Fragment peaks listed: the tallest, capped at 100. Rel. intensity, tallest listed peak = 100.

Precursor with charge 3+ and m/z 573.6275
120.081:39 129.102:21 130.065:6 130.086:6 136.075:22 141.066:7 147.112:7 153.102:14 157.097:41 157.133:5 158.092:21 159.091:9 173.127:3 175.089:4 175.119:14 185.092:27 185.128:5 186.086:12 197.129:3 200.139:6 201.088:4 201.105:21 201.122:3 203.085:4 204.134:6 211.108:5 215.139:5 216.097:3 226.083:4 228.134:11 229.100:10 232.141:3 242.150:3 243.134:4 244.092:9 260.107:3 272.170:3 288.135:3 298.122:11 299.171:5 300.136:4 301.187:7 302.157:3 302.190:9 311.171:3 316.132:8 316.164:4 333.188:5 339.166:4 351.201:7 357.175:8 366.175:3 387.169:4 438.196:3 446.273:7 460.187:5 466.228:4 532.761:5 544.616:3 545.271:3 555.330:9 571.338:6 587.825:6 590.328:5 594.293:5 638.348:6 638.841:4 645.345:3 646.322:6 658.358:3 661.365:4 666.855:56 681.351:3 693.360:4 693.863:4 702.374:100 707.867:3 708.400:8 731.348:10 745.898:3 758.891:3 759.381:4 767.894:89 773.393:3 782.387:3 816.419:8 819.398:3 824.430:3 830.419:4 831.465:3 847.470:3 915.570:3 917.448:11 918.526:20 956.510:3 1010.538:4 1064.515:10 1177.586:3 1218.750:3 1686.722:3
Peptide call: NALENLFSVHQDFGK [90%]
PTMs: none | Formula: C77H115N21O24 | Intensity explained: 21% | Cleavages seen: 13 of 14 | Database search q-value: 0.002 | Order not fixed by the main ion series: N1-A2
Fragment assignments: y1 (147.112), y2 (204.134), y3 (351.201), y4 (466.228), y5 (594.293), y6 (731.348), y6++ (366.175), y7 (830.419), y8 (917.448), y9 (1064.515), y9++ (532.761), y10 (1177.586), y11++ (646.322), b2 (186.086), b3 (299.171), y1-H2O (129.102), y1-NH3 (130.086), y6-H2O++ (357.175), a2 (158.092), Imm-F (120.081)

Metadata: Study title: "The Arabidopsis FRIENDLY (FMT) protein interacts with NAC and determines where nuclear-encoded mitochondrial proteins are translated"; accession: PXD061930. This one is from Arabidopsis thaliana. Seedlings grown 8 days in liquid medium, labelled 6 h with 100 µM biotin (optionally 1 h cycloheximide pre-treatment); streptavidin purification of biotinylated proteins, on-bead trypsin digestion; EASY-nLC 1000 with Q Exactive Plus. Sample details: material: seedlings; time: 8 days growth, 6 h biotin labelling; medium: liquid medium; extract: streptavidin-purified biotinylated proteins, on-bead trypsin digest. Digestion was done with trypsin. Instrument | Q Exactive Plus.